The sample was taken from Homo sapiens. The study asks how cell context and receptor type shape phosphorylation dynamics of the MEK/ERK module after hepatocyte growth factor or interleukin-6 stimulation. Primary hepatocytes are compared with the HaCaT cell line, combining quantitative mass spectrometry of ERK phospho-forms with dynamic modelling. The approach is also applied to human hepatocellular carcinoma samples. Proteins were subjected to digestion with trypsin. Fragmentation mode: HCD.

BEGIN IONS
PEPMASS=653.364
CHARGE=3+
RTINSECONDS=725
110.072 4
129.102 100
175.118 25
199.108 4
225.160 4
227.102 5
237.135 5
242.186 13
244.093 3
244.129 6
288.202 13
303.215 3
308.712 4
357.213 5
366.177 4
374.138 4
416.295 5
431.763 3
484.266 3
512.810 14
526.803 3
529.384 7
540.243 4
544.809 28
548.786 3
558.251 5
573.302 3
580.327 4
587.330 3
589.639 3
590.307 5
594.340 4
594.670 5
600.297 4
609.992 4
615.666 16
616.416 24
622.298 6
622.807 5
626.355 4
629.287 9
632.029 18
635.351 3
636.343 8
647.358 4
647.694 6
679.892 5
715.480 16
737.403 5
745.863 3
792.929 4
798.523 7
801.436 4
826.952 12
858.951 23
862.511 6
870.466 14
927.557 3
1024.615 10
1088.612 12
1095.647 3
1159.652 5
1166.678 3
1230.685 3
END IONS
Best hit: LKDQDKAAPEM[Oxidation]VSLLKR (prob. 99%)
Modifications: oxidation on M11 | Calculated monoisotopic mass: 1957.0666 Da | Bonds covered: 16 of 16 | Source protein: Glutaryl-CoA dehydrogenase, mitochondrial (GCDH, Q92947) | Residues: 356-372 | Organism: Homo sapiens
Peak assignments:
y9 2+ 544.809
y1 175.118
y5 616.416
y15 2+ 858.951
prec-CH4SO 3+ 632.029
y16 3+ 615.666
y6 715.480
b8 870.466
y9-CH4SO 2+ 512.810
b2 242.186
y15-CH4SO 2+ 826.952
y9 1088.612
y9-CH4SO 1024.615
y4 529.384
y7-CH4SO 798.523
y7 862.511
prec-NH3 3+ 647.694
b11 2+ 622.298
internal-KD 244.129
y12 2+ 679.892
internal-PE 227.102
y3 416.295
b3 357.213
y13 2+ 737.403
y10 1159.652
internal-PEM[Oxidation] 374.138
y10 2+ 580.327
y14 2+ 801.436
b2-NH3 225.160
y5 2+ 308.712
b5 600.297
y14-NH3 2+ 792.929
internal-PE-CO 199.108
prec-H2O 3+ 647.358
y11 1230.685
y2 303.215
b10 2+ 548.786
y7 2+ 431.763
y10-CH4SO 1095.647
internal-DQ 244.093
b9 2+ 484.266
y8-CH4SO 927.557